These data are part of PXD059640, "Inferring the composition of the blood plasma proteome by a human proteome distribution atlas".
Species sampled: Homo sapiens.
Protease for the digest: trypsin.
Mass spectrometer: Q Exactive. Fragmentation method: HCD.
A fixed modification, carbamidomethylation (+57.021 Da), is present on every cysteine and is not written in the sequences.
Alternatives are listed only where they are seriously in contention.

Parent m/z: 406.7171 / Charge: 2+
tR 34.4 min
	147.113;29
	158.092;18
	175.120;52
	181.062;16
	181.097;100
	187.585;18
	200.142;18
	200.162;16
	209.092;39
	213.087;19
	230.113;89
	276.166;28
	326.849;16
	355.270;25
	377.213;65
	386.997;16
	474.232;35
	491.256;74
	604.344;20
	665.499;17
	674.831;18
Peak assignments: y1 +R (175.120) | y2 +T (276.166) | y3 +T (377.213) | y4 +N (491.256) | y5 +L (604.344) | b2 +(pyro)-QP (209.092) | y1-NH3 (158.092) | y4-NH3 (474.232) | a2 (181.097)
ID: (pyro)-QPLNTTR 99%
PTMs: cyclisation to pyroglutamate on the N-terminus
Formula: C34H57N11O12
Mass error: +1.0 ppm
Intensity explained: 59%
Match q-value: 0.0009
From protein: Tyrosine-protein phosphatase non-receptor type 11 (PTPN11, Q06124)
Species: Homo sapiens
Order not fixed by the main ion series: Q1-P2